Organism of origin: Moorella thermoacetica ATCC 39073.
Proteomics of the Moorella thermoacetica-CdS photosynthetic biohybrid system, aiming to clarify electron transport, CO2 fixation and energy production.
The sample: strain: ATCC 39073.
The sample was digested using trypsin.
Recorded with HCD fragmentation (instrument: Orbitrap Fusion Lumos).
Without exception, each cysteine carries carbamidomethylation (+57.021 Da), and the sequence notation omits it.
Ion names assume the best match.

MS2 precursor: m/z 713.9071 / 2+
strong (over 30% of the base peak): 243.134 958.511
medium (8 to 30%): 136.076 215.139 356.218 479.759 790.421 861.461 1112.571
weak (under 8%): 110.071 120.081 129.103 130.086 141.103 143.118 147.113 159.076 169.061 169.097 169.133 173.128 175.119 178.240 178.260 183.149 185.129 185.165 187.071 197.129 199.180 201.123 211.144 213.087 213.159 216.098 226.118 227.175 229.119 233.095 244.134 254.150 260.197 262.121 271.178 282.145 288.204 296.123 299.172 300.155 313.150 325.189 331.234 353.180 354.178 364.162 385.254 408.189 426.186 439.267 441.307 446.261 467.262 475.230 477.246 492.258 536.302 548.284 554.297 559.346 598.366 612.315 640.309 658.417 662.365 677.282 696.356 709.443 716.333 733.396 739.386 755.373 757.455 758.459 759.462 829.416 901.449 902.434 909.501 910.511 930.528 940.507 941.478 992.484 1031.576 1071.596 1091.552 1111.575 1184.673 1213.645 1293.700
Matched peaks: 136.076 = immonium Y; 141.103 = int. PA-28; 169.097 = int. PA; 175.119 = y1; 183.149 = int. LP-28; 199.180 = int. LL-28; 211.144 = int. LP; 215.139 = a2; 226.118 = int. PAG; 227.175 = int. LL; 243.134 = b2; 299.172 = int. GAGL; 325.189 = int. GLPG; 354.178 = int. PAGAG; 356.218 = b3; 467.262 = int. PAGAGL; 475.230 = y4-17; 479.759 = y10^2+; 492.258 = y4; 536.302 = y11^2+; 662.365 = y6; 733.396 = y7; 790.421 = y8; 861.461 = y9; 941.478 = y10-17; 958.511 = y10; 1071.596 = y11; 1184.673 = y12
Best candidate: IELLPAGAGLPGYR
Probability correct: 99%
Could also be: none in contention
Modified residues: none | Chemical formula: C66H107N17O18 | Mass error: +1.2 ppm | Explained intensity: 61% | Cleavages seen: 9 of 13 | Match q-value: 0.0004 | Order not shown by the fragments: I1-E2, G9-L10, P11-Y13